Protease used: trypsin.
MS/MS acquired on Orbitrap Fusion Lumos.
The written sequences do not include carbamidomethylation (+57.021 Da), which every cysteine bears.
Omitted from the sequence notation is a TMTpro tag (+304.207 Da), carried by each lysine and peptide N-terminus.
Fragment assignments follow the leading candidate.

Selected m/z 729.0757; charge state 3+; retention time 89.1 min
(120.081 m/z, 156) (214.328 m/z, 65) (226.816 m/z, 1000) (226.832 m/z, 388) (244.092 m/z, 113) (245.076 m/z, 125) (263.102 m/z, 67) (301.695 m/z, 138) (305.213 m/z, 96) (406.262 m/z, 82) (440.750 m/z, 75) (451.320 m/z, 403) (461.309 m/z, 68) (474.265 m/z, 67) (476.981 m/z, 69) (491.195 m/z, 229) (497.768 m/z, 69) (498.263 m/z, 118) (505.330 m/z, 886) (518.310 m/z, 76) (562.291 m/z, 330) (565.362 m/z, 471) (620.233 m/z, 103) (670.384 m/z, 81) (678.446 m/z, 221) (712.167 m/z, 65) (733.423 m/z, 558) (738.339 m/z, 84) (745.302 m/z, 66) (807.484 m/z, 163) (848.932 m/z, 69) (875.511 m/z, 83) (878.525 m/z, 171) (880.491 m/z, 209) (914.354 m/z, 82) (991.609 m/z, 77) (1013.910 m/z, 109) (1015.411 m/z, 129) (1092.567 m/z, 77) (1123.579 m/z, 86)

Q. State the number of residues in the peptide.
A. 14 residues in total.

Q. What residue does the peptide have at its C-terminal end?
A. K (lysine).

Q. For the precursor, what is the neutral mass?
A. 2184.205 Da, from (m/z − 1.00728) × 3.

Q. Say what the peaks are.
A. y1 +K 451.320; y2 +N 565.362; y3 +L 678.446; y4 +E 807.484; y5 +A 878.525; y6 +L 991.609; b1 +T 406.262; b2 +V 505.330; b4 +PM 733.423; b5 +F 880.491; b7 +NE 1123.579; NE internal 244.092; imm F 120.081; whole tag 305.213

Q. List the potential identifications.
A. TVPMFNEALAELNK
Conf.: very strong

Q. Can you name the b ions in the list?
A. b1, b2, b4, b5 and b7.

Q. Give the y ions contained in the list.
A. y1, y2, y3, y4, y5 and y6.